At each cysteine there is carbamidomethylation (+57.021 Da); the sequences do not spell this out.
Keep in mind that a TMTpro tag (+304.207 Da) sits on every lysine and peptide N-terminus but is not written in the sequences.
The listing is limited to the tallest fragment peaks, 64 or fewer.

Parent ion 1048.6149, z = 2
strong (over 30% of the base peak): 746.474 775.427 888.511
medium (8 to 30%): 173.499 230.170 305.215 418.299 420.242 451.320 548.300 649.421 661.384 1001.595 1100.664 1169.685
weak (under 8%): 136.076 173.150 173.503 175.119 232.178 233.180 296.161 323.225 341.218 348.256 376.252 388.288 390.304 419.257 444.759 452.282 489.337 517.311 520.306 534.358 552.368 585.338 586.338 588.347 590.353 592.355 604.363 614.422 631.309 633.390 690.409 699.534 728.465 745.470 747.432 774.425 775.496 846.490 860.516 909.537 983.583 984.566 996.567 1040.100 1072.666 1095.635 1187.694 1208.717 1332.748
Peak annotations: 136.076 Imm-Y; 296.161 int. PPT; 305.215 cleaved tag; 341.218 int. LNI; 420.242 b1; 451.320 y1; 520.306 a2; 534.358 y2-H2O; 548.300 b2; 552.368 y2; 633.390 a3; 649.421 y3; 661.384 b3; 728.465 y4-H2O; 746.474 y4; 747.432 a4; 775.427 b4; 860.516 a5; 888.511 b5; 909.537 y5; 983.583 b6-H2O; 984.566 b6-NH3; 996.567 y6; 1001.595 b6; 1040.100 p-NH3++; 1072.666 a7; 1095.635 y7; 1100.664 b7; 1169.685 b8-H2O; 1187.694 b8; 1208.717 y8; 1332.748 b9-H2O
Likeliest peptide: DQLNIIVSYPPTK, probability 99%
Formula: C84[13C]14H160N18[15N]4O27
Calculated mass: 2095.2174 Da
Precursor mass error: -1.0 ppm
Backbone bonds with an ion: 12 of 12
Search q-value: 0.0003
Source protein: Phosphatidylinositol 3-kinase catalytic subunit type 3 (Pik3c3, O88763)
Residues: 294-306
Taxon: Rattus norvegicus
Neutral mass: 2095.215 Da
Order taken from the database: none

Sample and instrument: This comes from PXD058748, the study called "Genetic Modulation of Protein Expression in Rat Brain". The material is from Rattus norvegicus. Sample details: material: whole brain. Protein digestion was performed with trypsin. Spectra were acquired by HCD fragmentation; the instrument was Orbitrap Fusion.